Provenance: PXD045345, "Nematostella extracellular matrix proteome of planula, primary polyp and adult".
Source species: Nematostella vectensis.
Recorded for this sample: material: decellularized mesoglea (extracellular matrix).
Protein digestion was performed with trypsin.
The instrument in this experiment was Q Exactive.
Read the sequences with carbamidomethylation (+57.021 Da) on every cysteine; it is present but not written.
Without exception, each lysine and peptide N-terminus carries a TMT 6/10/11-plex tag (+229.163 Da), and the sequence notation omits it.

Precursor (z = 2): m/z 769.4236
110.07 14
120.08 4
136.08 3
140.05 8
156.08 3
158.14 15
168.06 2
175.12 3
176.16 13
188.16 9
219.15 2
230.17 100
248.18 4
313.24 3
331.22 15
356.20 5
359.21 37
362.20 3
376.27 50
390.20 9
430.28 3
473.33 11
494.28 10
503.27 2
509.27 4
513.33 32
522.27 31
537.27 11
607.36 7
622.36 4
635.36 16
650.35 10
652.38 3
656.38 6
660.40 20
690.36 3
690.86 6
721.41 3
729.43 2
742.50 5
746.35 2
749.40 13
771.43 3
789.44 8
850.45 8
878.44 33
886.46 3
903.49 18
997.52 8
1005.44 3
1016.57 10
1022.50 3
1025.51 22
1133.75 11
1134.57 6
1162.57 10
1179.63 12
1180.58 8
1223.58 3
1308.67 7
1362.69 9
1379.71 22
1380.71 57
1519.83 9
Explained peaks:
376.27 y1 +K
513.33 y2 +H
660.40 y3 +F
789.44 y4 +E
903.49 y5 +N
1016.57 y6 +I
1179.63 y7 +Y
359.21 b1 +E
522.27 b2 +Y
635.36 b3 +I
749.40 b4 +N
878.44 b5 +E
1025.51 b6 +F
1162.57 b7 +H
771.43 y4-H2O
886.46 y5-NH3
331.22 a1
494.28 a2
607.36 a3
721.41 a4
850.45 a5
997.52 a6
1134.57 a7
110.07 immonium H
120.08 immonium F
136.08 immonium Y
230.17 cleaved tag
Shortlist:
1. EYINEFHK [0.99]
Chemical formula: C66[13C]8H110N14[15N]2O19
Precursor error: -1.0 ppm
Intensity explained: 64%
Bonds covered: 7 of 7
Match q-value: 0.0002
Protein: Adenylyl cyclase-associated protein (NEMVEDRAFT_v1g161560, A7RQH5)
Order not fixed by the main ion series: none